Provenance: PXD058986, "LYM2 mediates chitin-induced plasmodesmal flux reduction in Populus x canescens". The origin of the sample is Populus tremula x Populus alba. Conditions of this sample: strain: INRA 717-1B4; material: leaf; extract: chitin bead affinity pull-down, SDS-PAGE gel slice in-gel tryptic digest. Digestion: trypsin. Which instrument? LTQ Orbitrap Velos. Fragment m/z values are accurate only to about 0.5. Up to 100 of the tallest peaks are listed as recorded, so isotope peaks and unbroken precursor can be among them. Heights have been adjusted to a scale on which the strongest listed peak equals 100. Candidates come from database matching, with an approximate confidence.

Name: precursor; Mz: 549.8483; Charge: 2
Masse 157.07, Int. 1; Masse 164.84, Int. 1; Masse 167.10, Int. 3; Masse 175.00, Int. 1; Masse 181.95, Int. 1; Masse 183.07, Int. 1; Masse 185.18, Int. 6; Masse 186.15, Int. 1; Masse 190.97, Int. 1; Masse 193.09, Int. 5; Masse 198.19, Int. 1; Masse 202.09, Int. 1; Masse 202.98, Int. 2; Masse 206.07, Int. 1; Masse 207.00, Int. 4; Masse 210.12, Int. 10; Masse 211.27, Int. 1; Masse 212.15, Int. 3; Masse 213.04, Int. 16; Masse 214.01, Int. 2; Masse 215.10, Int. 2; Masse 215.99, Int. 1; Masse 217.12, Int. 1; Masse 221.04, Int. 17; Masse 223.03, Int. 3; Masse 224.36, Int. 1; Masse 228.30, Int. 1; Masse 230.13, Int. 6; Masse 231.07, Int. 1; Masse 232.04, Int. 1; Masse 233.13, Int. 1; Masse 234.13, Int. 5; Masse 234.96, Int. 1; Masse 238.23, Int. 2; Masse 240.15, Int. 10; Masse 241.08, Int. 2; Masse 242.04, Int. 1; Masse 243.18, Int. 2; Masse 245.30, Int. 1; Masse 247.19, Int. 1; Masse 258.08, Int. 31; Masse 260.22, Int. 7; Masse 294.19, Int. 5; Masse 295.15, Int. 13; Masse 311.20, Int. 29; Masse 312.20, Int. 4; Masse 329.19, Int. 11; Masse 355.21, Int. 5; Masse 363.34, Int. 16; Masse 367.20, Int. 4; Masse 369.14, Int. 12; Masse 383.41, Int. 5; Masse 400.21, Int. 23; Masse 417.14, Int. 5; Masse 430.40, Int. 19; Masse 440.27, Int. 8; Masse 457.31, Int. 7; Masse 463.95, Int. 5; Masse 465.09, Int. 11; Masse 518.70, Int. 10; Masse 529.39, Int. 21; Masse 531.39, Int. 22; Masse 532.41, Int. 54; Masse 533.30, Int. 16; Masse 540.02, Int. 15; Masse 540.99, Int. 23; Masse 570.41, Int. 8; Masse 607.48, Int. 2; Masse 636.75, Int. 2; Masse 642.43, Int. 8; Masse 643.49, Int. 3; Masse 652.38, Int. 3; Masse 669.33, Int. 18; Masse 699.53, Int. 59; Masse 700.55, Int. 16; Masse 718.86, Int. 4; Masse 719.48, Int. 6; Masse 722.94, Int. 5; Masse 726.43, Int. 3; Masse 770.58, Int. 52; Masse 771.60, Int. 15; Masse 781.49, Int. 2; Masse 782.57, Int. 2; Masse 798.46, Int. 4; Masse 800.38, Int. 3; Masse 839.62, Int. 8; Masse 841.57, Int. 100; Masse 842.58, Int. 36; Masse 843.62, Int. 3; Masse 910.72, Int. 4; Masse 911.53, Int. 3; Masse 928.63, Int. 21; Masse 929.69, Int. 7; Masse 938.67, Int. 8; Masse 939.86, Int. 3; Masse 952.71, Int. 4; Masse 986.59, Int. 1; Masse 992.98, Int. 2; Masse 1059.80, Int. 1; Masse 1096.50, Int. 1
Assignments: y_9 at 841.57 | y_7 at 699.53 | y_8 at 770.58 | y_9 13C at 842.58 | b_2 at 258.08 | b_3-H2O at 311.20 | b_4 at 400.21 | p-H2O(2+) at 540.99 | y_10 at 928.63 | y_5 at 529.39 | y_4 at 430.40 | b_7 at 669.33 | y_7 13C at 700.55 | y_8 13C at 771.60 | b_3 at 329.19 | y_10(2+) at 465.09 | b_2-H2O at 240.15 | b_6 at 570.41 | y_6 at 642.43 | b_9 at 839.62 | b_5 at 457.31 | y_10 13C at 929.69 | y_2 at 260.22 | a_2 at 230.13 | y_3-H2O at 355.21 | b_10 at 952.71 | b_8 at 726.43 | y_6 13C at 643.49 | y_2-NH3 at 243.18
Likeliest peptide: (cam)-LSAAGIVGIIK (65%)
Precursor neutral mass: 1097.682 Da